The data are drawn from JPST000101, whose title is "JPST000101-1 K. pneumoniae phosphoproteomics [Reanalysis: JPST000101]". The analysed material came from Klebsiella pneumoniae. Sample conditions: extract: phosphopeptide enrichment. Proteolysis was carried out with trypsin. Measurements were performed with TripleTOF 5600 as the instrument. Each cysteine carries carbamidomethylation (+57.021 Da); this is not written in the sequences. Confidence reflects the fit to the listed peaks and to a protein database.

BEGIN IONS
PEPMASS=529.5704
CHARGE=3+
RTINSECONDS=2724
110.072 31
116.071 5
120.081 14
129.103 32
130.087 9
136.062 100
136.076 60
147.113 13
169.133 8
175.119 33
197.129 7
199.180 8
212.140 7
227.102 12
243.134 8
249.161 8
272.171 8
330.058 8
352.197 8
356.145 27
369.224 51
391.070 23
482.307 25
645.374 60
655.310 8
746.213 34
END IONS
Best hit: M[+15.9949]Y[+79.9663]PEEPVYLPPR
Confidence: confident
Monoisotopic mass: 1585.6888 Da
Mass error: +0.4 ppm
Backbone bonds with an ion: 7 of 11
Fragment assignments: 136.076 [immonium Y], 169.133 [int. PV-CO], 175.119 [y1], 197.129 [int. PV], 227.102 [int. PE], 272.171 [y2], 352.197 [y3-NH3], 356.145 [int. PEE], 369.224 [y3], 391.070 [b2], 482.307 [y4], 645.374 [y5], 746.213 [b5]